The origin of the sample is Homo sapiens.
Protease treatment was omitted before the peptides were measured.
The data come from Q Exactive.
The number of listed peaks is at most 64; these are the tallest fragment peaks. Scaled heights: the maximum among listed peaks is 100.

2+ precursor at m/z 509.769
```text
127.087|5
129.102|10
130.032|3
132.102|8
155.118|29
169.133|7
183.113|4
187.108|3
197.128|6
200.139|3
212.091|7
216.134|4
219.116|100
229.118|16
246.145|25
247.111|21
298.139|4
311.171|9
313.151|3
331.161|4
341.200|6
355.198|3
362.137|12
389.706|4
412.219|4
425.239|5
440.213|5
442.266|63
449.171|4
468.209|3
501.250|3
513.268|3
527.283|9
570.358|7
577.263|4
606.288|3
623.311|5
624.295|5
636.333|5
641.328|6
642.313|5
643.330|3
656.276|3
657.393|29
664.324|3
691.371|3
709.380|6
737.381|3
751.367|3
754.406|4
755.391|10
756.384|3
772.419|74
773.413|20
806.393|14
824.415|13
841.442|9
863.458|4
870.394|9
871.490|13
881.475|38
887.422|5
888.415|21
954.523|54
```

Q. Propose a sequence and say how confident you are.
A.
- M(+15.99)VDSKPVNL - high, 99%

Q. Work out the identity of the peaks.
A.
132.102 y1
169.133 int. PV-CO
183.113 b2-CH4SO
197.128 int. PV
216.134 int. SK
219.116 a2
229.118 y2-NH3
246.145 y2
247.111 b2
298.139 b3-CH4SO
311.171 int. PVN
313.151 int. DSK-H2O
331.161 int. DSK
362.137 b3
425.239 y4-NH3
442.266 y4
449.171 b4
501.250 p-NH3++
513.268 b5-CH4SO
570.358 y5
577.263 b5
657.393 y6
754.406 y7-H2O
755.391 y7-NH3
772.419 y7
870.394 b8-NH3
871.490 y8
887.422 b8

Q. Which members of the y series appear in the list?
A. y1, y2, y4, y5, y6, y7 and y8.

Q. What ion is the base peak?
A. m/z 219.116 is due to a2, that is, the first 2 residues (MV), charge 1+, minus CO.

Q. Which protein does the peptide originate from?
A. Ras-related C3 botulinum toxin substrate 2 (RAC2, P15153), residues 45 to 53.

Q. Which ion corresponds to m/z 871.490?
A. m/z 871.490, ion y8, the last 8 residues (VDSKPVNL), charge 1+.